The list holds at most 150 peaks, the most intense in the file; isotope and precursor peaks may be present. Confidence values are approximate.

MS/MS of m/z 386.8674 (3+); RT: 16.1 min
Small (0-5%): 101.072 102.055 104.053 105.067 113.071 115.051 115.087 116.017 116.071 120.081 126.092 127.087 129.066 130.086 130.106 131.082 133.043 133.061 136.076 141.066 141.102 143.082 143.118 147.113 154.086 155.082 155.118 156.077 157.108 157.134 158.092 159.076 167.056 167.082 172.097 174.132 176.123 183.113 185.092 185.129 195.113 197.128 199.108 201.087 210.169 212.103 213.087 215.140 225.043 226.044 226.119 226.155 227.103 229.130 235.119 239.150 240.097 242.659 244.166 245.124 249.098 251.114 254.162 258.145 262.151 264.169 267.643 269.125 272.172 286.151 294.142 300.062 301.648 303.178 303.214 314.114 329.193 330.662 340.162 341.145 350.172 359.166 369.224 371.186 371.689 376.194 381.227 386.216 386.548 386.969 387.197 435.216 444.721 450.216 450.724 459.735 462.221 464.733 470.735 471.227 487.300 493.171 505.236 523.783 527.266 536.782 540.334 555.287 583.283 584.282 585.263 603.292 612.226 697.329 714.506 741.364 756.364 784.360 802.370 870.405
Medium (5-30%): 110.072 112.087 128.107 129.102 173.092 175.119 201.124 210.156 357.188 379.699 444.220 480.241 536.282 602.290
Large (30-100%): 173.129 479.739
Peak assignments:
175.119  y1 +R
262.151  y2 +S
376.194  y3 +N
505.236  y4 +E
602.290  y5 +P
301.648  y5 2+
379.699  y6 2+ +R
444.220  y7 2+ +E
479.739  y8 2+ +A
536.282  y9 2+ +L
201.124  b2 +SL
157.108  y1-H2O
158.092  y1-NH3
245.124  y2-NH3
359.166  y3-NH3
585.263  y5-NH3
741.364  y6-NH3
371.186  y6-NH3 2+
870.405  y7-NH3
435.216  y7-H2O 2+
470.735  y8-H2O 2+
471.227  y8-NH3 2+
183.113  b2-H2O
173.129  a2
244.166  a3
157.134  LA-CO internal
173.092  AE-CO internal
185.129  LA internal
199.108  PE-CO internal
201.087  AE internal
227.103  PE internal
254.162  RP internal
286.151  ER internal
341.145  PEN internal
357.188  AER internal
102.055  imm. E
112.087  imm. R-NH3
174.132  a2 isotope
176.123  y1 isotope
371.689  y6-NH3 2+ isotope
444.721  y7 2+ isotope
480.241  y8 2+ isotope
536.782  y9 2+ isotope
603.292  y5 isotope
First choice: SLAERPENSR
Estimated probability: 0.99
Other possibilities: none
Modifications: none
Formula: C46H79N17O18
Precursor mass error: +1.3 ppm
Share of listed intensity explained: 74%
Cleavages seen: 9 of 9
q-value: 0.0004
Precursor neutral mass: 1157.580 Da

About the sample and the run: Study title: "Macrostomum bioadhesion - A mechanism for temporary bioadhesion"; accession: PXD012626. The analysed material came from Macrostomum lignano. Experimental condition: strain: DV1; material: tail tissue; extract: deglycosylated. The peptides result from digestion with trypsin. The instrument in this experiment was Q Exactive; ions were fragmented by HCD.